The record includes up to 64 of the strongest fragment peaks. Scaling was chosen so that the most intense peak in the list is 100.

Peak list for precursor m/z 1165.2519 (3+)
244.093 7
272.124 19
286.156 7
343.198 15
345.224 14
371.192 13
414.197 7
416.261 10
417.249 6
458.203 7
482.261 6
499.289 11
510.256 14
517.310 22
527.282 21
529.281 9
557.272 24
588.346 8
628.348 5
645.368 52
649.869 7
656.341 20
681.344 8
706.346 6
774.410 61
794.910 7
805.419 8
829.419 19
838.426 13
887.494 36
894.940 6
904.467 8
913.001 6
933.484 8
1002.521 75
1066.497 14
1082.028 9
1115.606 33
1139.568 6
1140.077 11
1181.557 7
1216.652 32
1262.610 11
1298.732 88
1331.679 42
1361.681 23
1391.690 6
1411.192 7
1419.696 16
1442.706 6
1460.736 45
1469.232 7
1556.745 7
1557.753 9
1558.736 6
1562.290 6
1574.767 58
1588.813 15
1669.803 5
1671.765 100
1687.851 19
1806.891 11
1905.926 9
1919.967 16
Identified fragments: 345.22 -> y3 | 416.26 -> y4 | 517.31 -> y5 | 588.35 -> y6 | 645.37 -> y7 | 774.41 -> y8 | 887.49 -> y9 | 1002.52 -> y10 | 1115.61 -> y11 | 1216.65 -> y12 | 1331.68 -> y13 | 1574.77 -> y15 | 1687.85 -> y16 | 1905.93 -> y18 | 1419.70 -> y27²⁺ | 1469.23 -> y28²⁺ | 272.12 -> b3 | 371.19 -> b4 | 557.27 -> b5 | 656.34 -> b6 | 1066.50 -> b10 | 1262.61 -> b12 | 1361.68 -> b13 | 681.34 -> b13²⁺ | 1588.81 -> b15 | 794.91 -> b15²⁺ | 838.43 -> b16²⁺ | 1806.89 -> b17 | 1919.97 -> b18 | 1082.03 -> b20²⁺ | 628.35 -> y7-NH3 | 1442.71 -> y14-H2O | 1556.75 -> y15-H2O | 1411.19 -> y27-NH3²⁺ | 829.42 -> b16-H2O²⁺ | 894.94 -> b17-H2O²⁺ | 1181.56 -> b22-NH3²⁺ | 343.20 -> a4 | 244.09 -> int(NE) | 286.16 -> int(VW) | 458.20 -> int(GDVW) | 1557.75 -> y15-H2O iso1
Peptide candidates:
1. VGDVWVGSEHPVVVQSMINEDTLDIEGATAGIR (0.99)
Modified residues: none | Calculated monoisotopic mass: 3492.7195 Da | Mass error: +4.1 ppm | Share of listed intensity explained: 67% | Bond coverage: 22 of 32 | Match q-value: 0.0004 | Neutral mass: 3492.734 Da | Residues whose order the peaks leave open: V1-D3, G7-H10, P11-V12, V14-Q15, N19-E20, G31-R33

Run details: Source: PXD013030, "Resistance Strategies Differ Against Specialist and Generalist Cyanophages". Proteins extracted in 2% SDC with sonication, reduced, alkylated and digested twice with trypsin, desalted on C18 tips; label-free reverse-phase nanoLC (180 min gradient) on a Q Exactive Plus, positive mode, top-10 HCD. The digest was prepared with trypsin. The fragmentation method was HCD.